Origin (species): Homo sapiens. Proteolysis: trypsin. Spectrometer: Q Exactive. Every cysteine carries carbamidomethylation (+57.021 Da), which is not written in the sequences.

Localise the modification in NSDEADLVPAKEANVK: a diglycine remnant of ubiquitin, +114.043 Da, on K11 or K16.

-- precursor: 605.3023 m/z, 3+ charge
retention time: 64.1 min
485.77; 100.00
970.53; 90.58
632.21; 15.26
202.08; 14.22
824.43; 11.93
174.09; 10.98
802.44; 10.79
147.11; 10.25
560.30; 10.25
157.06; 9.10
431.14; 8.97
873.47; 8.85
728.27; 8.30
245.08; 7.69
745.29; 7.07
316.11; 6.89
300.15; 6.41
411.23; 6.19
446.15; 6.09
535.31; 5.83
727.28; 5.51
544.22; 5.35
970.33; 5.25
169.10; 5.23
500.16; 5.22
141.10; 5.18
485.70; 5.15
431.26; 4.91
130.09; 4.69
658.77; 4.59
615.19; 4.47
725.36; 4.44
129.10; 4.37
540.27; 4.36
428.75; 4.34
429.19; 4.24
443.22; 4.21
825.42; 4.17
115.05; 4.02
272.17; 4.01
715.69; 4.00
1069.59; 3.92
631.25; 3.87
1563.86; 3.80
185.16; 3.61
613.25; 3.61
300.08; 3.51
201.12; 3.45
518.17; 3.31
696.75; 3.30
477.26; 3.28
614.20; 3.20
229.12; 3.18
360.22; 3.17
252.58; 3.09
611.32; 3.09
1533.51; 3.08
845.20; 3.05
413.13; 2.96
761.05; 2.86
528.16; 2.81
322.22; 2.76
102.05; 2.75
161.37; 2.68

K11 bears the modification, and the peptide is NSDEADLVPAK(gg)EANVK. Take y(1) at 147.11, y(4) at 431.26 and y(5) at 560.30: this evidence fits K11 and not K16.

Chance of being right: 0.99
Fragment ions:
| m/z | ion |
|---|---|
| 147.11 | y(1) |
| 360.22 | y(3) |
| 431.26 | y(4) |
| 560.30 | y(5) |
| 802.44 | y(6) |
| 873.47 | y(7) |
| 970.53 | y(8) |
| 485.77 | y(8)^2+ |
| 1069.59 | y(9) |
| 535.31 | y(9)^2+ |
| 202.08 | b(2) |
| 446.15 | b(4) |
| 632.21 | b(6) |
| 745.29 | b(7) |
| 129.10 | y(1)-H2O |
| 130.09 | y(1)-NH3 |
| 477.26 | y(8)-NH3^2+ |
| 300.08 | b(3)-NH3 |
| 500.16 | b(5)-NH3 |
| 614.20 | b(6)-H2O |
| 615.19 | b(6)-NH3 |
| 727.28 | b(7)-H2O |
| 728.27 | b(7)-NH3 |
| 174.09 | a(2) |
| 141.10 | int. PA-CO |
| 169.10 | int. PA |
| 201.12 | int. DL-CO |
| 229.12 | int. DL |
| 245.08 | int. DE |
| 300.15 | int. ADL |
| 316.11 | int. DEA |
| 411.23 | int. PAK(gg) |
| 429.19 | int. EADL |
| 431.14 | int. DEAD |
| 443.22 | int. AK(gg)E |
| 540.27 | int. PAK(gg)E |
| 611.32 | int. PAK(gg)EA |
| 725.36 | int. PAK(gg)EAN |
| 102.05 | immonium E |